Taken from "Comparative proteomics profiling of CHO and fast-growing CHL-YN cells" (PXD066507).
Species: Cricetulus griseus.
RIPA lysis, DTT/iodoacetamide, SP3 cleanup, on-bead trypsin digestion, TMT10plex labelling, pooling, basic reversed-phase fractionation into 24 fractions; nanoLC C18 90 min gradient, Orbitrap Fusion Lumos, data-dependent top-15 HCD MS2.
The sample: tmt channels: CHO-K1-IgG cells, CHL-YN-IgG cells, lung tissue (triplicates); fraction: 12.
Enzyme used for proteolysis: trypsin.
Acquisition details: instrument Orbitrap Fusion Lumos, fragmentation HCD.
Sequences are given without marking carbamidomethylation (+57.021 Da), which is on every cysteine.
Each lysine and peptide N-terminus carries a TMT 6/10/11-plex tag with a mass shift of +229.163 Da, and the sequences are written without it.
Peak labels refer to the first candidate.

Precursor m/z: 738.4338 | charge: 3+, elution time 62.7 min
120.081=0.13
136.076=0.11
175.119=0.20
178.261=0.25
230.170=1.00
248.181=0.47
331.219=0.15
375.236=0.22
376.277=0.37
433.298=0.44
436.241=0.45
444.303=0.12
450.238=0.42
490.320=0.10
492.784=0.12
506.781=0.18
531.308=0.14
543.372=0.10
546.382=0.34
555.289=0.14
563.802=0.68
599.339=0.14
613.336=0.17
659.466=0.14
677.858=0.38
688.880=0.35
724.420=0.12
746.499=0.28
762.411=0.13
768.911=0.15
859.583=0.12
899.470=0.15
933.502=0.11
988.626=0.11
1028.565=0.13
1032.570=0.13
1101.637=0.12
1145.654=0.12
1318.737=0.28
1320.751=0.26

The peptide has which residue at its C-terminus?
Lysine, written K.

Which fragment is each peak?
376.277 -> y(1) +K | 433.298 -> y(2) +G | 546.382 -> y(3) +L | 659.466 -> y(4) +L | 746.499 -> y(5) +S | 859.583 -> y(6) +L | 988.626 -> y(7) +E | 762.411 -> b(4) | 899.470 -> b(5) +H | 450.238 -> b(5)^2 | 506.781 -> b(6)^2 +I | 563.802 -> b(7)^2 +N | 613.336 -> b(8)^2 +V | 677.858 -> b(9)^2 +E | 555.289 -> b(7)-NH3^2 | 768.911 -> b(11)-H2O^2 | 120.081 -> imm. F | 230.170 -> whole tag

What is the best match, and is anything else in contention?
RDFNHINVELSLLGK (99%)

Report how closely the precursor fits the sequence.
+2.8 ppm, based on a calculated m/z of 738.4317.

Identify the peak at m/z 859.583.
m/z 859.583 is due to y(6), that is, the last 6 residues (LSLLGK), charge 1+.